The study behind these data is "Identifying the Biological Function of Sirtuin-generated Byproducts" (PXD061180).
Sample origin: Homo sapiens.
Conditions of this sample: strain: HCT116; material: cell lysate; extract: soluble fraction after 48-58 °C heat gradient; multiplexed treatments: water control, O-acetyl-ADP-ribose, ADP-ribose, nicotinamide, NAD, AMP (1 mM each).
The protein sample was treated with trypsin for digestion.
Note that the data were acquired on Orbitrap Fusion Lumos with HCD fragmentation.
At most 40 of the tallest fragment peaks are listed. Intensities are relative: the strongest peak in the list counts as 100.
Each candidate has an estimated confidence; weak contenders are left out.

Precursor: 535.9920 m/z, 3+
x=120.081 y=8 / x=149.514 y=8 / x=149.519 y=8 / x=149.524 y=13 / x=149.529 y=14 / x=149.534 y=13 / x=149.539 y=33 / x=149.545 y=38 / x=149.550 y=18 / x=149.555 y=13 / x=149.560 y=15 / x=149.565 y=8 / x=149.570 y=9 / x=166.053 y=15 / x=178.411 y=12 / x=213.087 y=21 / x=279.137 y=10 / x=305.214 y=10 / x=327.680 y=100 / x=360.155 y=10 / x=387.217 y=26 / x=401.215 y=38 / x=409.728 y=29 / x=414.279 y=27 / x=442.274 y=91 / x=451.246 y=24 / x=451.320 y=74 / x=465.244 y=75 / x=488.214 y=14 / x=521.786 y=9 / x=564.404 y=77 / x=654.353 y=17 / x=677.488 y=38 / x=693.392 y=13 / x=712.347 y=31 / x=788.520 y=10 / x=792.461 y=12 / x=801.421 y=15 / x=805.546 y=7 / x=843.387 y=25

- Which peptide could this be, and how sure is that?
  (+304.21)-HPDFQLLK(+304.21) [very strong]

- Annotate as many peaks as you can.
  120.081 -> imm(F) | 213.087 -> internal PD | 305.214 -> cleaved tag | 327.680 -> b3²⁺ | 360.155 -> internal PDF | 401.215 -> b4²⁺ | 414.279 -> a1 | 442.274 -> b1 | 451.320 -> y1 | 465.244 -> b5²⁺ | 488.214 -> internal PDFQ | 521.786 -> b6²⁺ | 564.404 -> y2 | 654.353 -> b3 | 677.488 -> y3 | 788.520 -> y4-NH3 | 801.421 -> b4 | 805.546 -> y4

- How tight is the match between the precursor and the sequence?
  From the calculated m/z, 535.9918, an error of +0.4 ppm follows.

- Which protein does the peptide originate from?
  Putative RNA polymerase II subunit B1 CTD phosphatase RPAP2 (RPAP2, Q8IXW5), residues 164 to 171.